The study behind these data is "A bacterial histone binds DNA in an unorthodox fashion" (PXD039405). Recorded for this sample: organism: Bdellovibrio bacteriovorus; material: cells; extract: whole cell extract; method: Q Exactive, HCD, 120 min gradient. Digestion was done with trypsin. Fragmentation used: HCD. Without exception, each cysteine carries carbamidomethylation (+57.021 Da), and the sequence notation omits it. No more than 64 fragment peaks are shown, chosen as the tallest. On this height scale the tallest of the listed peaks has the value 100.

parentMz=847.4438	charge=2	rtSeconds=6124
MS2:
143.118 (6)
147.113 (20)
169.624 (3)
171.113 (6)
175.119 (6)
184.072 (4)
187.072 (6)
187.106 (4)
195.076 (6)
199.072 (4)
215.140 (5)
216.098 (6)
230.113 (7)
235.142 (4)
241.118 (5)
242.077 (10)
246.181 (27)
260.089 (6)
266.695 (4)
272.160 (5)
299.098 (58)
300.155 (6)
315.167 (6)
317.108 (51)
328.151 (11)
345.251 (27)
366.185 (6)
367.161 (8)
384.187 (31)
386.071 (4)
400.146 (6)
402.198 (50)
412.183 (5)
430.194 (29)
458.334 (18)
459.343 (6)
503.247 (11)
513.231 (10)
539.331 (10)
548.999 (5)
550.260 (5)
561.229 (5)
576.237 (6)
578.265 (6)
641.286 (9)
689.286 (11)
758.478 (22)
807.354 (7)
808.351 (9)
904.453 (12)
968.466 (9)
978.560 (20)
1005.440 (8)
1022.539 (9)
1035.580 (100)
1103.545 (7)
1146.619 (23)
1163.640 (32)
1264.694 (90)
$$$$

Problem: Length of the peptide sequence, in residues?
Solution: 17 amino acid residues.

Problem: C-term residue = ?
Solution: Lysine, K.

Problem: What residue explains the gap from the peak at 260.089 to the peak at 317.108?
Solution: The observed gap, 57.019, agrees with the residue mass of glycine (G), 57.021.

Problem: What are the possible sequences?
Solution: DGSGITQGGYSNVIVVK (0.99)

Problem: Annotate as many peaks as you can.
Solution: internal GI-CO (143.12), y1 (147.11), internal GI (171.11), internal IT (215.14), internal TQ (230.11), b3-H2O (242.08), y2 (246.18), b3 (260.09), internal GIT (272.16), b4-H2O (299.10), internal GSGI (315.17), b4 (317.11), y3 (345.25), a5 (402.20), b5-H2O (412.18), b5 (430.19), y4 (458.33), b6-H2O (513.23), b7-H2O (641.29), y7 (758.48), y9 (978.56), y10 (1035.58), y11-NH3 (1146.62), y11 (1163.64), y12 (1264.69)

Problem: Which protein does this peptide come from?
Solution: NADP-dependent alcohol dehydrogenase (adhA, Q6MPF5, Bdellovibrio bacteriovorus), residues 122 to 138.

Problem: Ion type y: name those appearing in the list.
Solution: y1, y2, y3, y4, y7, y9, y10, y11 and y12.

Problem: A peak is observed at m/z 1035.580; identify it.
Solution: For m/z 1035.580, the assignment is y10: the last 10 residues (GGYSNVIVVK), charge 1+.